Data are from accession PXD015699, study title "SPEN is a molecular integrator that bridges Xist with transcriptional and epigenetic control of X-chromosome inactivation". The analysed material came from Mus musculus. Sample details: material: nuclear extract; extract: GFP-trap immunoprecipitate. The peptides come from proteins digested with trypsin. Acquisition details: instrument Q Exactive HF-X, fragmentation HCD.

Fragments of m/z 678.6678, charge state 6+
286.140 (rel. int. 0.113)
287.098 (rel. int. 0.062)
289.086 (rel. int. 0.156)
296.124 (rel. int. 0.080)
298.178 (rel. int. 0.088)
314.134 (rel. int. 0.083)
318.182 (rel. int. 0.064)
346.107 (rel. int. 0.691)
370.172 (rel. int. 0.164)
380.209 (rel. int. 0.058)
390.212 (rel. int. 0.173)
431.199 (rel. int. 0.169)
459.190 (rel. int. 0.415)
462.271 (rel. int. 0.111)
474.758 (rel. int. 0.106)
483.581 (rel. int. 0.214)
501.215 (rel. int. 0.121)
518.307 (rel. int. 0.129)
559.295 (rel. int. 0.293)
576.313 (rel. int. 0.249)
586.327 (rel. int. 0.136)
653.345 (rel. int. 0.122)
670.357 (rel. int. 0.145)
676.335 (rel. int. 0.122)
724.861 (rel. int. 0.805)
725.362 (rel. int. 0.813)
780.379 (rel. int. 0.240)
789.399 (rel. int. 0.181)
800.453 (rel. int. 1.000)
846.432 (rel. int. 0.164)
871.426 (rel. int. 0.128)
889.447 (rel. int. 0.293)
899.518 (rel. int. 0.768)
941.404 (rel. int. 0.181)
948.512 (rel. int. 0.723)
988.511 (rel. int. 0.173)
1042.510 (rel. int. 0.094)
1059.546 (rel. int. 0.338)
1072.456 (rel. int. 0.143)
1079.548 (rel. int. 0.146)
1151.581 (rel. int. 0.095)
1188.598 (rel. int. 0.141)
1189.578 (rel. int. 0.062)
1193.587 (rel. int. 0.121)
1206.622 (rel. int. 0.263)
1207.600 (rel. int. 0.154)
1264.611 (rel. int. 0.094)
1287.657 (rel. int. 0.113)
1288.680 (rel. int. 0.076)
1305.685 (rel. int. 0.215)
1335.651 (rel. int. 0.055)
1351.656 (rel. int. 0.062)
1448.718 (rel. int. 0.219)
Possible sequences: {"KIGYNPDTVAFVPISGWNGDNMLEPSANMPWFKGWK": "90%"}
PTMs: none
Calculated monoisotopic mass: 4065.9546 Da
Explained intensity: 60%
Bonds covered: 14 of 35
Protein match: Elongation factor 1-alpha 1 (Eef1a1, P10126)
Protein positions: 180-215
Stretches of unproven order: K1-Y4, P6-T8, P13-E24, S26-A27, P30-F32, G34-K36
Identified fragments: 390.212 [y3] | 518.307 [y4] | 948.512 [y7] | 474.758 [y7++] | 1079.548 [y8] | 1193.587 [y9] | 1351.656 [y11] | 676.335 [y11++] | 1448.718 [y12] | 724.861 [y12++] | 483.581 [y12+++] | 462.271 [b4] | 576.313 [b5] | 889.447 [b8] | 988.511 [b9] | 1059.546 [b10] | 1206.622 [b11] | 1305.685 [b12] | 653.345 [b12++] | 780.379 [y13-H2O++] | 559.295 [b5-NH3] | 871.426 [b8-H2O] | 1042.510 [b10-NH3] | 1188.598 [b11-H2O] | 1189.578 [b11-NH3] | 1287.657 [b12-H2O] | 287.098 [NGD internal] | 296.124 [PDT-H2O internal] | 298.178 [PIS internal] | 314.134 [PDT internal] | 318.182 [VAF internal] | 370.172 [PSAN internal] | 501.215 [PSANM internal] | 725.362 [y12++ 13C]